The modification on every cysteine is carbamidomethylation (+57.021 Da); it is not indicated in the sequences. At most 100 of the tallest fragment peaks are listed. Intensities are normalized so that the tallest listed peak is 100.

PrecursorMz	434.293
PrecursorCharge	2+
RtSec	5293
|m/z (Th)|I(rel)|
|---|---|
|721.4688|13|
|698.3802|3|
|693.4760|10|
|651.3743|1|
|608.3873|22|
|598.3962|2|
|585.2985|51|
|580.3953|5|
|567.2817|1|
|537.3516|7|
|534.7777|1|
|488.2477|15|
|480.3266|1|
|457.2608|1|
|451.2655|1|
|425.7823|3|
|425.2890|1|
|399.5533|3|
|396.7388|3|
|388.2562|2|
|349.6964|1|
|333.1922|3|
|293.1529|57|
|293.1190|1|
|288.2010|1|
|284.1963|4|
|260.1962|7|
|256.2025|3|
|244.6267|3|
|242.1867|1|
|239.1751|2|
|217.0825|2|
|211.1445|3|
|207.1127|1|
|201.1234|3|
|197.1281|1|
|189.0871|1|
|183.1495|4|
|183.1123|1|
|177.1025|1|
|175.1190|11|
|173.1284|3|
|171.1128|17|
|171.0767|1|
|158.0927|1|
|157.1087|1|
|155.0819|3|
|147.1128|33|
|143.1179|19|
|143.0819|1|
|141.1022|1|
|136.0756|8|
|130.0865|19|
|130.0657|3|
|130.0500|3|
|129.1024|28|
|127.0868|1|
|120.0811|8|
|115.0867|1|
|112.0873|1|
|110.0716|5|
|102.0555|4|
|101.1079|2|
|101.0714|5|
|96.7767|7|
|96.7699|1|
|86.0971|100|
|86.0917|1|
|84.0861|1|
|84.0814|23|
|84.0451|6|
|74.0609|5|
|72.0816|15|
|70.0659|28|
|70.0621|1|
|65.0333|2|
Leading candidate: RLPLGALK (good)
PTMs: none | Bonds covered: 5 of 7 | Neutral mass: 866.571 Da | Order not shown by the fragments: R1-L2, P3-L4
Peak identities:
70.0659 → P immonium
84.0814 → K-17 immonium
86.0971 → L/I immonium
101.1079 → K immonium
112.0873 → R-17 immonium
129.1024 → y1-18
130.0865 → y1-17
147.1128 → y1
242.1867 → y2-18
260.1962 → y2
388.2562 → y4
425.2890 → parent-18(2+)
425.7823 → parent-17(2+)
480.3266 → b4
537.3516 → b5
580.3953 → a6
598.3962 → y6
608.3873 → b6
693.4760 → a7
721.4688 → b7

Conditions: The digest was prepared with trypsin. Spectra from Q Exactive, fragmentation method HCD.